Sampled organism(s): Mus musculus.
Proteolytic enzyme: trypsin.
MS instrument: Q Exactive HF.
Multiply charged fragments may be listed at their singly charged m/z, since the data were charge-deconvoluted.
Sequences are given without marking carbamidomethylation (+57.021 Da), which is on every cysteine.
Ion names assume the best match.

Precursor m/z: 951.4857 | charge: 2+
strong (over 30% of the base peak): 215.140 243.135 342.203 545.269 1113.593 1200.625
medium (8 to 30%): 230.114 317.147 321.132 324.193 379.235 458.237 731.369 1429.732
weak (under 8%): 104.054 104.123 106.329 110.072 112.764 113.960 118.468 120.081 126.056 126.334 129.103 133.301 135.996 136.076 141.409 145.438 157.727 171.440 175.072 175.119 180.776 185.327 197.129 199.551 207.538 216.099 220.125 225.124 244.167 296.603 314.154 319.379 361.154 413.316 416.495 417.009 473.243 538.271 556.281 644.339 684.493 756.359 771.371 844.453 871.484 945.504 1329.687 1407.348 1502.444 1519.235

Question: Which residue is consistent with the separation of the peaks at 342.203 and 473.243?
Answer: A gap of 131.040 fits methionine (M), residue mass 131.040.

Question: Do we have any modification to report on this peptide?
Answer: No modification to report.

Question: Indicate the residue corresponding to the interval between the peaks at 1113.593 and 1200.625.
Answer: They sit 87.032 apart, and that matches serine (S) (residue mass 87.032).

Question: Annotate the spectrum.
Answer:
175.119 → y1
545.269 → y5
644.339 → y6
731.369 → y7
844.453 → y8
945.504 → y9
1113.593 → y11
1200.625 → y12
1429.732 → y14
342.203 → b3
473.243 → b4
324.193 → b3-H2O
556.281 → b5-H2O
771.371 → b7-H2O
197.129 → int TL-H2O
215.140 → int TL
216.099 → int QS
230.114 → int TQ
317.147 → int TQS
361.154 → int MTQ
104.054 → M immonium

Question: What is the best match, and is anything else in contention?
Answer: DIIMTQSPATLSVTPGDR
ID confidence: 0.99

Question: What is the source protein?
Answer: Anti-HIV-1 reverse transcriptase single-chain variable (Igkv5-39, Q65ZI1), residues 2 to 19.

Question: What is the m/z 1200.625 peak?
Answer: m/z 1200.625 is identified as y12, representing the last 12 residues (SPATLSVTPGDR), charge 1+.

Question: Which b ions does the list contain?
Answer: b3 and b4.